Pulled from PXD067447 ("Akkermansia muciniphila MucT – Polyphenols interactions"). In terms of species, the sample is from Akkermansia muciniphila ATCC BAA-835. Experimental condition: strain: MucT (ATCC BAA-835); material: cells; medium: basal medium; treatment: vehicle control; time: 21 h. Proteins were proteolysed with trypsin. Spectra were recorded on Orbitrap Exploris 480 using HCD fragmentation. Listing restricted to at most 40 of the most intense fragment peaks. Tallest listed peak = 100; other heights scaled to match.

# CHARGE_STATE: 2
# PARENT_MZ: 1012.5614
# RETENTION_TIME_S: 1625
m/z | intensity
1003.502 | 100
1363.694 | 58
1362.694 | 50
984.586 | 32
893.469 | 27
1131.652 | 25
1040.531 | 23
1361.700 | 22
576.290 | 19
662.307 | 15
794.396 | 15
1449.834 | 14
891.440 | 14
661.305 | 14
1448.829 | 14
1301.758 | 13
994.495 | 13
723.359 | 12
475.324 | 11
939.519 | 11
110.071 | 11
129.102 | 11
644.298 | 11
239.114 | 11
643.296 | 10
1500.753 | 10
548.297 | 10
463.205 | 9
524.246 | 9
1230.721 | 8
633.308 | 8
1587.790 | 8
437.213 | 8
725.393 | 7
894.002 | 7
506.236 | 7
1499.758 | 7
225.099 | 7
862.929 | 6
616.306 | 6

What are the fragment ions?
475.324 → y4
984.586 → y9
1131.652 → y10
1230.721 → y11
1301.758 → y12
1448.829 → y13
239.114 → b2
463.205 → b4
576.290 → b5
723.359 → b6
794.396 → b7
893.469 → b8
1040.531 → b9
129.102 → y1-H2O
548.297 → a5
110.071 → immonium H
1449.834 → y13 isotope

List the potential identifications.
HTSHLFAVFPGNQISKLK
Estimated confidence: 99%
Other candidates: none close

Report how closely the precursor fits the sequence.
Calculation gives m/z 1012.5574, hence an error of +3.9 ppm.

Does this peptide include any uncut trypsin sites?
Missed sites: 1, after K16.

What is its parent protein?
Glycosyl hydrolase (Amuc_1120, B2UR61), residues 613 to 630.